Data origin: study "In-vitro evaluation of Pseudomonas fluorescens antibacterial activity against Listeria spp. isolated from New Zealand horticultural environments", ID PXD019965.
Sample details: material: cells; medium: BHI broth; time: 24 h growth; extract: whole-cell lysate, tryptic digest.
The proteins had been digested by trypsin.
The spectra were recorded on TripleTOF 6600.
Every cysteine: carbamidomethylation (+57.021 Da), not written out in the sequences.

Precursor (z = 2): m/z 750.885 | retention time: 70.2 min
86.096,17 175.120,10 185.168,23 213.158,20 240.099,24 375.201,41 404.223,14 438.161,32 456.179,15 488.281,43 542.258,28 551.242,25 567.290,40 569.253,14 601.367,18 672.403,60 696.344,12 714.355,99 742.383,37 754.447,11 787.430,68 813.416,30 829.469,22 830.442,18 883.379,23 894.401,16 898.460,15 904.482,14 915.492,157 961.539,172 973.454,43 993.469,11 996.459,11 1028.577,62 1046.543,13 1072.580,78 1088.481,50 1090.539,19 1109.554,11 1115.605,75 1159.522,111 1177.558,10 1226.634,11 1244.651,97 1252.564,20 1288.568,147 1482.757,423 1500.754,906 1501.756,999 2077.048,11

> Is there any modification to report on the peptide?
None.

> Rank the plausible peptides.
QQESLQDALLAER
Match probability: 99%
Other contenders: none in contention

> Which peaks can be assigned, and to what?
86.10 is imm(L/I), 175.12 is y1+, 240.10 is b2-NH3+, 375.20 is y3+, 456.18 is b4-NH3+, 488.28 is y4+, 569.25 is b5-NH3+, 601.37 is y5+, 672.40 is y6+, 696.34 is b6-H2O+, 714.36 is b6+, 742.38 is precursor-NH3++, 787.43 is y7+, 883.38 is b8-NH3+, 898.46 is y8-NH3+, 915.49 is y8+, 996.46 is b9-NH3+, 1028.58 is y9+, 1109.55 is b10-NH3+, 1115.61 is y10+, 1226.63 is y11-H2O+, 1244.65 is y11+